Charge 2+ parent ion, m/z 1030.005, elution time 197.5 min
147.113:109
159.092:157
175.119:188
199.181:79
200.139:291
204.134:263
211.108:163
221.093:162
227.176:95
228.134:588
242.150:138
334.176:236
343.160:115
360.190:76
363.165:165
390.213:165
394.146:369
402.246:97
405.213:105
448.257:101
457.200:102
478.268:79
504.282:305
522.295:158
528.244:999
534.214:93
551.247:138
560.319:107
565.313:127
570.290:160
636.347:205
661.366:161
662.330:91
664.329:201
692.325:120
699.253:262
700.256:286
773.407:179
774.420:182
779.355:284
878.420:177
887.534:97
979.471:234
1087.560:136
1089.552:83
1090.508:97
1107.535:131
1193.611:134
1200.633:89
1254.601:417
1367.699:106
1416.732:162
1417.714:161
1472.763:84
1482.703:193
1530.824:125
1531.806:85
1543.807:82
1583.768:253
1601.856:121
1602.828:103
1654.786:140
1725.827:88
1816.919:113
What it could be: {"YGIAATDIFQTVDLW[Dioxidation]EGK": "90%"}
Calculated mass: 2057.9946 Da
Backbone bonds with an ion: 15 of 17
Protein: Transgelin (LOC100229272, A0A674H2J6)
Protein positions: 190-207
Taxon: Taeniopygia guttata
Measured neutral mass: 2057.995 Da
Stretches of unproven order: Y1-G2, W15-E16
Identified fragments:
147.113:109 = y1
159.092:157 = imm W
175.119:188 = ?
199.181:79 = ?
200.139:291 = ?
204.134:263 = y2
211.108:163 = ?
221.093:162 = b2
227.176:95 = ?
228.134:588 = ?
242.150:138 = int GIA
334.176:236 = b3
343.160:115 = ?
360.190:76 = ?
363.165:165 = ?
390.213:165 = ?
394.146:369 = ?
402.246:97 = ?
405.213:105 = b4
448.257:101 = ?
457.200:102 = ?
478.268:79 = ?
504.282:305 = ?
522.295:158 = ?
528.244:999 = ?
534.214:93 = y4-NH3
551.247:138 = y4
560.319:107 = ?
565.313:127 = ?
570.290:160 = ?
636.347:205 = ?
661.366:161 = ?
662.330:91 = ?
664.329:201 = y5
692.325:120 = b7
699.253:262 = ?
700.256:286 = ?
773.407:179 = ?
774.420:182 = ?
779.355:284 = y6
878.420:177 = y7
887.534:97 = ?
979.471:234 = y8
1087.560:136 = ?
1089.552:83 = ?
1090.508:97 = y9-NH3
1107.535:131 = y9
1193.611:134 = ?
1200.633:89 = ?
1254.601:417 = y10
1367.699:106 = y11
1416.732:162 = ?
1417.714:161 = ?
1472.763:84 = ?
1482.703:193 = y12
1530.824:125 = ?
1531.806:85 = ?
1543.807:82 = ?
1583.768:253 = y13
1601.856:121 = ?
1602.828:103 = ?
1654.786:140 = y14
1725.827:88 = y15
1816.919:113 = ?

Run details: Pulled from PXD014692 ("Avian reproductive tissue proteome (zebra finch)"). The sample comes from Taeniopygia guttata. The study characterises the germline-restricted chromosome (GRC) of the zebra finch and tests whether GRC-linked gene paralogs are translated. Testes from seven males and ovaries from two females were analysed by gel-fractionated shotgun proteomics, searching for peptides specific to GRC-linked versus autosomal paralogs. The sample: run type: fraction series; extract: RIPA buffer protein extract, SDS-PAGE in-gel tryptic digest. Digestion was done with trypsin. Spectra were recorded on Q Exactive using HCD fragmentation.